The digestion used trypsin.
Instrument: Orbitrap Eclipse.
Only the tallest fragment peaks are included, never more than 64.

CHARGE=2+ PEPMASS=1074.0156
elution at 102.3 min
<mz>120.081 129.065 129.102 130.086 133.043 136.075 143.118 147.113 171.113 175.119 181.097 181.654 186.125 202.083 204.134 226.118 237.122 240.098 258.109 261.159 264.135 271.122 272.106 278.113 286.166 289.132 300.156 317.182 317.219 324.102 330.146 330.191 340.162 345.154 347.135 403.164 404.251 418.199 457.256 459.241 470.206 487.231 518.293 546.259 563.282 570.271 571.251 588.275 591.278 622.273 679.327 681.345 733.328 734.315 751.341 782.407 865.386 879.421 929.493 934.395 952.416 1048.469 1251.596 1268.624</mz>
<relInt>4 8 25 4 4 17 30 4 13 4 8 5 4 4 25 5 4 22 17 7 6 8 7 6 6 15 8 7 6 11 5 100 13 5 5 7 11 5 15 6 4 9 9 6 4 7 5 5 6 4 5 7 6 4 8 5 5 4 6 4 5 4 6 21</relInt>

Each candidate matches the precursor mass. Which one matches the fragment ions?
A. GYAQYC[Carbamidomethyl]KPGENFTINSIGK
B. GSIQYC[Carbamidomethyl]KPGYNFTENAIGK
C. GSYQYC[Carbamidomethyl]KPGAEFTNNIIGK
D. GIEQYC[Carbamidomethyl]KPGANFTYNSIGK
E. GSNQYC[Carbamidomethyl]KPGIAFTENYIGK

Select D (GIEQYC[Carbamidomethyl]KPGANFTYNSIGK). Compare the matched b and y ions: 5 for A, 3 for B, 3 for C, 10 for D and 3 for E.

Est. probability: 0.99
Matched peaks:
* 120.081 = imm. F
* 129.102 = y(1)-H2O
* 130.086 = y(1)-NH3
* 133.043 = imm. C(cam)
* 136.075 = imm. Y
* 143.118 = a(2)
* 147.113 = y(1)
* 171.113 = b(2)
* 186.125 = y(2)-H2O
* 204.134 = y(2)
* 226.118 = internal-PGA
* 300.156 = b(3)
* 317.219 = y(3)
* 340.162 = internal-PGAN
* 404.251 = y(4)
* 487.231 = internal-PGANF
* 518.293 = y(5)
* 563.282 = a(5)
* 588.275 = internal-PGANFT
* 591.278 = b(5)
* 782.407 = y(7)
* 1251.596 = y(12)-NH3
* 1268.624 = y(12)